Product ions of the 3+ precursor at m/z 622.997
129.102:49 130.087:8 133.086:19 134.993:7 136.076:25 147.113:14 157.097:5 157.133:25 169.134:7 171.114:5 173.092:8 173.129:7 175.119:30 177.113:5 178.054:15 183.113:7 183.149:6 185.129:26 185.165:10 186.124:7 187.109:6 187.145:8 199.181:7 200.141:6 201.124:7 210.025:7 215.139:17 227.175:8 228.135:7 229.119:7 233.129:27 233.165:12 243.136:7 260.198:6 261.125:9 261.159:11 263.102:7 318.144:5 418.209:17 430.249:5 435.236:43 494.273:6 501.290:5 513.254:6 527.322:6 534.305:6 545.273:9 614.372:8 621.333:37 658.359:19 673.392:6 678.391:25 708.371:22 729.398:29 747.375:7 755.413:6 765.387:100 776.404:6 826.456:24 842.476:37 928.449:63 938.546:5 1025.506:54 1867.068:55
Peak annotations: {"136.076": "immonium Y", "157.133": "a2", "175.119": "y1", "185.129": "b2", "186.124": "int(GK)", "187.109": "int(SV)", "201.124": "int(LD-28)", "229.119": "int(LD)", "233.129": "int(PY-28)", "261.125": "int(PY)", "318.144": "int(PYG)", "418.209": "y3-17", "430.249": "int(MGKL)", "435.236": "y3", "501.290": "b5", "513.254": "y9^2", "534.305": "y4", "614.372": "b6", "621.333": "y5", "708.371": "y6", "729.398": "b7", "747.375": "y7-18", "765.387": "y7", "776.404": "y14^2", "842.476": "b8", "928.449": "y8", "1025.506": "y9"}
Putative peptide: LAMGKLDIPYGSSVPYR
Assignment confidence: 99%
Modified residues: none
Calculated monoisotopic mass: 1865.9710 Da
Matched intensity: 59%
Bond coverage: 13 of 16
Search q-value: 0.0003
Protein: Probable mannosyltransferase KTR3 (KTR3, P38130)
Order not fixed by the main ion series: L1-A2, G4-K5, P15-Y16

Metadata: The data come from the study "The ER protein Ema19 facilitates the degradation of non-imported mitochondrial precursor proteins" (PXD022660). The study's record names Chlamydomonas reinhardtii and Saccharomyces cerevisiae. The sample: material: cell lysate; medium: full medium with 2% glucose; extract: GFP-Trap co-immunoprecipitation, on-bead tryptic digest. Proteolytic enzyme: trypsin. Acquisition was done on Q Exactive HF. These are deconvoluted peaks, so an ion of higher charge, the precursor included, can appear at its 1+ m/z.